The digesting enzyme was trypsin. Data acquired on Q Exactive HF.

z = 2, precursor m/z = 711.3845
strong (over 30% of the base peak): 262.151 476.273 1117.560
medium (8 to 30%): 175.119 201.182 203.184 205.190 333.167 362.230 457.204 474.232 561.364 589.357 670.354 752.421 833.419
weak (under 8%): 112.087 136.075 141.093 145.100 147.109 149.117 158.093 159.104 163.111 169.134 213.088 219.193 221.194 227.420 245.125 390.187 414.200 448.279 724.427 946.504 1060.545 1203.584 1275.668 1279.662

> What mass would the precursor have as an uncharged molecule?
In daltons, 1420.754, from (m/z − 1.00728) × 2.

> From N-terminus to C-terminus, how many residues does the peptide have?
A total of 10 residues.

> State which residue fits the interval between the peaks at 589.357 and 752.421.
The distance between the peaks is 163.064, which fits the residue mass of tyrosine (Y), 163.063.

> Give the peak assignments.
{"112.09": "immonium R-NH3", "136.08": "immonium Y", "158.09": "y1-NH3", "175.12": "y1", "213.09": "int. PD", "245.13": "y2-NH3", "262.15": "y2", "362.23": "b1", "448.28": "a2", "457.20": "y4-NH3", "474.23": "y4", "476.27": "b2", "561.36": "a3", "589.36": "b3", "670.35": "y6", "724.43": "a4", "752.42": "b4", "833.42": "y7", "946.50": "y8", "1060.55": "y9"}

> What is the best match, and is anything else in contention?
(itraq8)-GNIYPVPDSR
Reliability: 99%

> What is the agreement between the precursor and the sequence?
A theoretical m/z of 711.3881 puts the error at -5.1 ppm.

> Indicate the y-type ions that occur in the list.
y1, y2, y4, y6, y7, y8 and y9.